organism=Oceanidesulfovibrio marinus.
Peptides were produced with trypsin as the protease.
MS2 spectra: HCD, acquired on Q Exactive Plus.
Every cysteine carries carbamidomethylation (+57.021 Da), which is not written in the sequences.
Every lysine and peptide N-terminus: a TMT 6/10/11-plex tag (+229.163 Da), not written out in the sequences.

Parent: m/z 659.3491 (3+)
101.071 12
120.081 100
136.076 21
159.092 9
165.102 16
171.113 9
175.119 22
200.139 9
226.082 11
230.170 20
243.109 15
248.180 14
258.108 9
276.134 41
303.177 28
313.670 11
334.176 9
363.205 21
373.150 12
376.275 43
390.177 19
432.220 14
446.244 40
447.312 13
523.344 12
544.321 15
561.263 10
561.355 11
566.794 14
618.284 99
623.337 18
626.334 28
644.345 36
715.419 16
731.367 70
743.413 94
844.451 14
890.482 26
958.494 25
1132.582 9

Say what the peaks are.
175.119: y1, 303.177: y2, 432.220: y3, 561.263: y4, 618.284: y5, 731.367: y6, 844.451: y7, 958.494: y8, 446.244: b2, 644.345: b4, 743.413: b5, 890.482: b6, 1132.582: b8, 626.334: b4-H2O, 715.419: a5, 171.113: internal-IG, 243.109: internal-QN, 258.108: internal-EQ, 276.134: internal-FQ, 390.177: internal-FQN, 101.071: imm Q, 120.081: imm F, 230.170: tag ion

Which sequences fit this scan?
TDPTVFQNLIGEEQR, probability 99%

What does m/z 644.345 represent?
Assignment for m/z 644.345: b4, i.e. the first 4 residues (TDPT), charge 1+.